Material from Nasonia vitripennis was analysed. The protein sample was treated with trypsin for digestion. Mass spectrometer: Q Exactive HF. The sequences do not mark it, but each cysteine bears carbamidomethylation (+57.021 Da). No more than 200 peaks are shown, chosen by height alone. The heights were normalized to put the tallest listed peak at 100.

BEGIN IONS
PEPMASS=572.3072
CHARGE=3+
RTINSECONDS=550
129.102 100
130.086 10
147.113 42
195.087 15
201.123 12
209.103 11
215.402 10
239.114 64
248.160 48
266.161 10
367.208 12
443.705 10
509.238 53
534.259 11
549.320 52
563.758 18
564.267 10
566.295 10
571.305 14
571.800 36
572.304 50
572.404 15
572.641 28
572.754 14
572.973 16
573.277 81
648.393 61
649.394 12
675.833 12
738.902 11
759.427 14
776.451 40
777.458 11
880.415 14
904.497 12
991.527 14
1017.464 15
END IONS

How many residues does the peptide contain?
A total of 15 residues.

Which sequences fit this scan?
THKQQTSQQVTTVTK (confidence 99%)

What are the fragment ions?
- 147.113: y1
- 248.160: y2
- 549.320: y5
- 648.393: y6
- 776.451: y7
- 904.497: y8
- 991.527: y9
- 738.902: y13^2
- 239.114: b2
- 367.208: b3
- 534.259: b9^2
- 129.102: y1-H2O
- 130.086: y1-NH3
- 266.161: y5-H2O^2
- 759.427: y7-NH3
- 675.833: b12-H2O^2
- 566.295: prec-H2O^3
- 572.304: prec^3
- 201.123: internal VT
- 572.641: prec^3+i
- 572.973: prec^3+2i
- 649.394: y6+i
- 777.458: y7+i

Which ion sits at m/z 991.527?
m/z 991.527 is due to y9, that is, the last 9 residues (SQQVTTVTK), charge 1+.

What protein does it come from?
Catenin delta-2 (A0A7M7QYM6), residues 82 to 96; it is shared, with other genes numbering 20.

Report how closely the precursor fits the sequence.
Computed m/z 572.3076, giving -0.7 ppm error.